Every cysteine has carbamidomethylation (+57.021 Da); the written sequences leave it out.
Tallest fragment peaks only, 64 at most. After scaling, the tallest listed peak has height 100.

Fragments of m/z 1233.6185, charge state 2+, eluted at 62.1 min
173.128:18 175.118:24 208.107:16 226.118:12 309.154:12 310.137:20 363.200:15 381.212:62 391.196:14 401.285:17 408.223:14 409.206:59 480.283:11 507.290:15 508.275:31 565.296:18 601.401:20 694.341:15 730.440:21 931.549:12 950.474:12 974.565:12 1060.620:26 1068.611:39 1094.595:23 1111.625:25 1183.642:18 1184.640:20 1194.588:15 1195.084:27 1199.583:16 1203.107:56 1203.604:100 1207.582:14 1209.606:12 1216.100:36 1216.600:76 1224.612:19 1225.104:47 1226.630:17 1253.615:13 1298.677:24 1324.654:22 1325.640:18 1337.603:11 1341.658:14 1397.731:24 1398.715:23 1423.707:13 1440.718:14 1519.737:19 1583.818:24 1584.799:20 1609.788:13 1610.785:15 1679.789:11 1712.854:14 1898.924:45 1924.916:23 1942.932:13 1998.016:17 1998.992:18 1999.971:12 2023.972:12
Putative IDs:
* QPTVVGEEWVDDHSR(+0.98)ETVILR 0.75
Observed mass: 2465.222 Da
Fragment annotation: 175.118 -> y1, 401.285 -> y3, 601.401 -> y5, 730.440 -> y6, 974.565 -> y8, 1111.625 -> y9, 1226.630 -> y10, 1341.658 -> y11, 1440.718 -> y12, 226.118 -> b2, 1094.595 -> y9-NH3, 1209.606 -> y10-NH3, 1324.654 -> y11-NH3, 1423.707 -> y12-NH3, 1609.788 -> y13-NH3, 1924.916 -> y16-NH3, 2023.972 -> y17-NH3, 208.107 -> b2-H2O, 309.154 -> b3-H2O, 310.137 -> b3-NH3, 408.223 -> b4-H2O, 409.206 -> b4-NH3, 507.290 -> b5-H2O, 508.275 -> b5-NH3, 565.296 -> b6-NH3, 694.341 -> b7-NH3, 1337.603 -> b12-H2O, 1224.612 -> p-H2O(2+), 1225.104 -> p-NH3(2+), 1610.785 -> y13-NH3 13C

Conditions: The sample comes from Homo sapiens. Salivary proteins methanol/chloroform precipitated, FASP trypsin digestion, C18 desalting; nanoLC C18 (60 min 6-40% acetonitrile gradient) on Q Exactive Orbitrap, top-10 data-dependent acquisition, positive mode. Experimental condition: material: saliva. Peptides were produced with trypsin as the protease. Spectra from Q Exactive, fragmentation method HCD.